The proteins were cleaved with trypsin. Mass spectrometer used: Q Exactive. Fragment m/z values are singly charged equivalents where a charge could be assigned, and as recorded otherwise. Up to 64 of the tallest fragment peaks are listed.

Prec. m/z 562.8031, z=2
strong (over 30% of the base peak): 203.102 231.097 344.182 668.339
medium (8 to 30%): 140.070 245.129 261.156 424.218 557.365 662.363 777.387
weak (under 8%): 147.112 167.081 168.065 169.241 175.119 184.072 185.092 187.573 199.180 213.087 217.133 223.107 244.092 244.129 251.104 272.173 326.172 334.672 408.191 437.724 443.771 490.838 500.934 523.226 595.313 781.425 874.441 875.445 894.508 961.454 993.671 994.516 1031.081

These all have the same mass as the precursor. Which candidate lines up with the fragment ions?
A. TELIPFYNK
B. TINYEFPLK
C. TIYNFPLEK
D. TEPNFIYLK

It is A, TELIPFYNK.

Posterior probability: 0.99
Annotation: 147.112 (y1), 261.156 (y2), 424.218 (y3), 668.339 (y5), 334.672 (y5^2), 781.425 (y6), 894.508 (y7), 231.097 (b2), 344.182 (b3), 244.129 (y2-NH3), 213.087 (b2-H2O), 326.172 (b3-H2O), 961.454 (b8-NH3), 203.102 (a2), 217.133 (int(PF-CO)), 245.129 (int(PF)), 408.191 (int(PFY))